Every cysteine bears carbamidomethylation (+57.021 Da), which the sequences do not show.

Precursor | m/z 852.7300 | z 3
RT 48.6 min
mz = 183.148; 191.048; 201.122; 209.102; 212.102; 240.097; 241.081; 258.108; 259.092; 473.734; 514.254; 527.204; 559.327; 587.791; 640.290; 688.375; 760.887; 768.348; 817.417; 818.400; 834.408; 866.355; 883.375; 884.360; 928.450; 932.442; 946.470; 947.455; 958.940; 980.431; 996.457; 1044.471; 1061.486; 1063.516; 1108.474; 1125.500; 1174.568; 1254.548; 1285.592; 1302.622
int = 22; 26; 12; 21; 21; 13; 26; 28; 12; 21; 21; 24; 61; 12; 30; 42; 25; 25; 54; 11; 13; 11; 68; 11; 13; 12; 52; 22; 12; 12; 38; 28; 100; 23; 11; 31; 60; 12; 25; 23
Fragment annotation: 559.33 -> y5, 688.38 -> y6, 817.42 -> y7, 946.47 -> y8, 473.73 -> y8++, 1061.49 -> y9, 1174.57 -> y10, 587.79 -> y10++, 1302.62 -> y11, 958.94 -> y16++, 191.05 -> b1, 527.20 -> b4, 640.29 -> b5, 768.35 -> b6, 883.38 -> b7, 996.46 -> b8, 1125.50 -> b9, 1254.55 -> b10, 928.45 -> y8-H2O, 1044.47 -> y9-NH3, 1285.59 -> y11-NH3, 866.36 -> b7-NH3, 1108.47 -> b9-NH3, 209.10 -> int AH, 240.10 -> int EQ-H2O, 241.08 -> int EE-H2O, 258.11 -> int EQ, 259.09 -> int EE
Possible identities:
#1 [Carbamyl]-M[Oxidation]QAHIQDLEEQLDEEEGARQK | 99%
Elemental formula: C103H166N32O42S
Precursor error: +4.8 ppm
Cleavages seen: 14 of 20

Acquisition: Sample organism: Homo sapiens. Sample details: material: lung tissue; clinical group: adjacent non-tumor lung; method: label-free LC-MS/MS, Q Exactive, basic reversed-phase fractionation; fraction: bRPLC fraction 01. Cleaved with trypsin. Peptide fragmentation: HCD.